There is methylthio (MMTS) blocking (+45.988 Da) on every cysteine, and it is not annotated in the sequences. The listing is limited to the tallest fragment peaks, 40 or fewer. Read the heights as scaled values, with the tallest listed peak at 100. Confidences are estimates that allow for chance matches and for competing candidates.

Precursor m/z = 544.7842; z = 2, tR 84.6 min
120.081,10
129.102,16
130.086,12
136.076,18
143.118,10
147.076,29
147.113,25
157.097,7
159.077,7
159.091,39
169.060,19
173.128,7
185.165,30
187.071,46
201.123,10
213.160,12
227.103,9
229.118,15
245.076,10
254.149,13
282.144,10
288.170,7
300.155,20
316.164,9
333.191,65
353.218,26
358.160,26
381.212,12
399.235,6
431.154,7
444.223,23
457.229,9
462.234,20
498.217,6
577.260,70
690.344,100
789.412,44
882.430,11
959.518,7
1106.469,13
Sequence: EGLVIDEWK, 0.99
Mods: none
Precursor mass error: -1.0 ppm
Explained intensity: 79%
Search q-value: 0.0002
Source protein: MSP domain-containing protein (Mp_3g16880, A0AAF6B1M1)
Taxon: Marchantia polymorpha
Precursor neutral mass: 1087.554 Da
Identified fragments: 129.102 (y1-H2O); 130.086 (y1-NH3); 147.113 (y1); 159.077 (a2); 159.091 (Imm-W); 169.060 (b2-H2O); 185.165 (internal-LV-CO); 187.071 (b2); 201.123 (internal-ID-CO); 213.160 (internal-LV); 229.118 (internal-ID); 245.076 (internal-DE); 282.144 (b3-H2O); 300.155 (b3); 316.164 (y2-NH3); 333.191 (y2); 358.160 (internal-IDE); 381.212 (b4-H2O); 431.154 (internal-DEW); 444.223 (y3-H2O); 457.229 (internal-VIDE); 462.234 (y3); 577.260 (y4); 690.344 (y5); 789.412 (y6); 959.518 (y8)

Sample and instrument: Species of origin: Marchantia polymorpha. The sample was digested using trypsin. Instrument: Orbitrap Exploris 480 (fragmentation by HCD).